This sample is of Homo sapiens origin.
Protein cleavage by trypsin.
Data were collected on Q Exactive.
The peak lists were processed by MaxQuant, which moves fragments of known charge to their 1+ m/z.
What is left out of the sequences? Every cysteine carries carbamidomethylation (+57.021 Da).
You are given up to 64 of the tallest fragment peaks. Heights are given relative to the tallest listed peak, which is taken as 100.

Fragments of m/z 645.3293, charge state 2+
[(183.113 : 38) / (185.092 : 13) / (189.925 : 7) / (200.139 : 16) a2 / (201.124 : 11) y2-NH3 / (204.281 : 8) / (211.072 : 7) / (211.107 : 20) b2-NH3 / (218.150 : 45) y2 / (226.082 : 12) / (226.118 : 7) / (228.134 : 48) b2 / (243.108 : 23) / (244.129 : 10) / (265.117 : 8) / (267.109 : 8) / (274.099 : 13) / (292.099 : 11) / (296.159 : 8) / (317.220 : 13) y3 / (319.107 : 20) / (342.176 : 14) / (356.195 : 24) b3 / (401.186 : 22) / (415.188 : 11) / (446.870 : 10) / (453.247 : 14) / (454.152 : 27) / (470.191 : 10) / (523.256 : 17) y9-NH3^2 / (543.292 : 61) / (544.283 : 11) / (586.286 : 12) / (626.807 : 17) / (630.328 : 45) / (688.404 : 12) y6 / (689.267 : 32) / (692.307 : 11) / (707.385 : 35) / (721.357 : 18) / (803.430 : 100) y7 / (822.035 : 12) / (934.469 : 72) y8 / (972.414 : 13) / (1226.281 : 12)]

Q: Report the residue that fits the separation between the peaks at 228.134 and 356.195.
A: A difference of 128.061 is observed; it matches glutamine (Q), residue mass 128.059.

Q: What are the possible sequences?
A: LNQMDQDKVAK
Confidence: 99%

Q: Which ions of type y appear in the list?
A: y2, y3, y6, y7 and y8.